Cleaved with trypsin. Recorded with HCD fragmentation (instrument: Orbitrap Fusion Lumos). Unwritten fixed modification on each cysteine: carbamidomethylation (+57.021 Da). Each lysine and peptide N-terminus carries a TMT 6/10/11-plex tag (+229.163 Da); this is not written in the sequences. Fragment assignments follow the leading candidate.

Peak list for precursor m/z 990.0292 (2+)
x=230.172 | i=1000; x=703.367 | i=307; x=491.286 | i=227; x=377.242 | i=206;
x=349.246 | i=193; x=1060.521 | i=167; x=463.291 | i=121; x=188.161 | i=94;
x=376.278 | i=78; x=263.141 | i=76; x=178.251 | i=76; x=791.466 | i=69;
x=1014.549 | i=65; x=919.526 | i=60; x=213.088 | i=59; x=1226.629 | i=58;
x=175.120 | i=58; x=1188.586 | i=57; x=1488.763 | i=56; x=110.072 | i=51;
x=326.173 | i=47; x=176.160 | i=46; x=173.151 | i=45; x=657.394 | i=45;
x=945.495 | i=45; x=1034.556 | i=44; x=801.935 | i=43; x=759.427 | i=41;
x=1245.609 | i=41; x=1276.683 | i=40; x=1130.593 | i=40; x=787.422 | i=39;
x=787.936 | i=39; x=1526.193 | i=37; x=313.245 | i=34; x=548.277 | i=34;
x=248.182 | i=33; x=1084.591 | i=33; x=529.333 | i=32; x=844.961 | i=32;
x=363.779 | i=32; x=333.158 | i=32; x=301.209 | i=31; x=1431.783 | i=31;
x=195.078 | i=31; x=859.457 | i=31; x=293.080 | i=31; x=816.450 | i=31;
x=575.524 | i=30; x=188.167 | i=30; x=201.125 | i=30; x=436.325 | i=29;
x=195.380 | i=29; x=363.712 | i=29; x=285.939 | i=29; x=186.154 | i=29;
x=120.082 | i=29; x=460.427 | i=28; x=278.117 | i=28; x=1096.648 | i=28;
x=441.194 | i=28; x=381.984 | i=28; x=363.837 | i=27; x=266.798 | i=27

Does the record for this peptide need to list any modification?
None.

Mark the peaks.
* 120.082 = immonium F
* 230.172 = tag ion
* 263.141 = y2
* 326.173 = int PDL
* 349.246 = a1
* 377.242 = b1
* 463.291 = a2
* 491.286 = b2
* 529.333 = int GKN
* 657.394 = int QGKN
* 703.367 = b4
* 791.466 = y5
* 801.935 = b10++
* 816.450 = b5
* 919.526 = y6
* 945.495 = b6
* 1034.556 = y7
* 1060.521 = b7
* 1188.586 = b8
* 1245.609 = b9
* 1276.683 = y9
* 1488.763 = y11

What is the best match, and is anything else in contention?
* FNPDLEDQGKNPF [0.99]